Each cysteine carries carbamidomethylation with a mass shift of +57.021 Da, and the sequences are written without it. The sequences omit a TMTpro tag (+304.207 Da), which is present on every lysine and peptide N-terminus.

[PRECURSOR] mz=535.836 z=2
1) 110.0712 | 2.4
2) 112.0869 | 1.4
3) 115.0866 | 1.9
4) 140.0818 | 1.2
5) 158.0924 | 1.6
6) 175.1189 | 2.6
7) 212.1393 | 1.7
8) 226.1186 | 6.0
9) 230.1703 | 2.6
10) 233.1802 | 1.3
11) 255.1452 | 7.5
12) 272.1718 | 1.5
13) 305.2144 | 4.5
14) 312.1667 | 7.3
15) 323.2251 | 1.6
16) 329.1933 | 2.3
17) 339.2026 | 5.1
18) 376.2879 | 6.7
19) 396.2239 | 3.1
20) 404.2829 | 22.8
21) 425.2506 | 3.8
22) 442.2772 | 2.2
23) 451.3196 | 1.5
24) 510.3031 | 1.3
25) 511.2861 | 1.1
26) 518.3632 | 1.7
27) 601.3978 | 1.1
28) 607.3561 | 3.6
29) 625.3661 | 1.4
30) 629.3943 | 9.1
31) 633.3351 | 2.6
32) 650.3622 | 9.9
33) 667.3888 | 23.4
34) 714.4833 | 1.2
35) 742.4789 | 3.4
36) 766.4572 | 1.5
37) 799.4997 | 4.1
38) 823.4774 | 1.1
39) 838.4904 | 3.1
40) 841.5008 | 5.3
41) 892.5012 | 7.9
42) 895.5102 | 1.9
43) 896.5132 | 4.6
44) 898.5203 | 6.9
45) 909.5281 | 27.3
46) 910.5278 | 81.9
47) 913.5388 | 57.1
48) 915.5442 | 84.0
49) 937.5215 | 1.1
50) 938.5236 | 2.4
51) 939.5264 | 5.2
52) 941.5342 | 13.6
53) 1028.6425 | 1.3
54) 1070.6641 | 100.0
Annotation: [(175.1189, "y1"), (272.1718, "y2"), (329.1933, "y3"), (442.2772, "y4"), (667.3888, "y6"), (404.2829, "b1"), (629.3943, "b3"), (742.4789, "b4"), (799.4997, "b5"), (158.0924, "y1-NH3"), (255.1452, "y2-NH3"), (312.1667, "y3-NH3"), (425.2506, "y4-NH3"), (650.3622, "y6-NH3"), (376.2879, "a1"), (601.3978, "a3"), (714.4833, "a4"), (1070.6641, "precursor"), (112.0869, "R-NH3 immonium"), (305.2144, "tag ion")]
ID: VPQLGPR (0.99)
Modifications: only the fixed ones | Elemental formula: C42[13C]7H84N12[15N]2O12 | Calculated monoisotopic mass: 1069.6569 Da | Cleavages seen: 5 of 6 | Protein match: MAP kinase-activating death domain protein (Madd, O08873) | Species: Rattus norvegicus | Observed mass: 1069.657 Da | Stretches of unproven order: P2-Q3

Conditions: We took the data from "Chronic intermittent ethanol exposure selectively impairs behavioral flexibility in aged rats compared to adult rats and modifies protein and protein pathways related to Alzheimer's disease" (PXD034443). This one is from Rattus norvegicus. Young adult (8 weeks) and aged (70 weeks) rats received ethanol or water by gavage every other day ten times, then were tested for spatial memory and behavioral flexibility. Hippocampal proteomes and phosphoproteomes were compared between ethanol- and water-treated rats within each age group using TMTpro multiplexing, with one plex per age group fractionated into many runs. Experimental condition: material: hippocampus; time: young adult (8 weeks old at start); tmt mix: ethanol gavage and water gavage rats; fraction: 8. Digest: trypsin. The instrument in this experiment was Q Exactive HF.